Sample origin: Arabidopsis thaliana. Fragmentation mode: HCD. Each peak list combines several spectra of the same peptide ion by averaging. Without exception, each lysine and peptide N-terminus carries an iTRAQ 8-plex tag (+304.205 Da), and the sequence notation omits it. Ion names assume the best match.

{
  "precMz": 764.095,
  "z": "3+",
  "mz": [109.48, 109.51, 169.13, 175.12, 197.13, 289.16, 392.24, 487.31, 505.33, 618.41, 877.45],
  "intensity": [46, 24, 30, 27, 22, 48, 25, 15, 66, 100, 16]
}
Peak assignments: 175.12 y1 +R, 289.16 y2 +N, 877.45 y8, 392.24 b1 +S, 505.33 b2 +L, 618.41 b3 +I, 487.31 b2-H2O, 169.13 internal-PV-CO, 197.13 internal-PV
Leading candidate: SLIPVVTNPSTGLVFGN[Deamidated]NR
Reliability: strong
Close rivals: SLIPVVTNPSTGLVFGNN[Deamidated]R (very weak)
Same sequence; the site is what is uncertain.
Matched intensity: 83% | From protein: Protein PLASTID TRANSCRIPTIONALLY ACTIVE 16, chloroplastic (PTAC16, Q9STF2)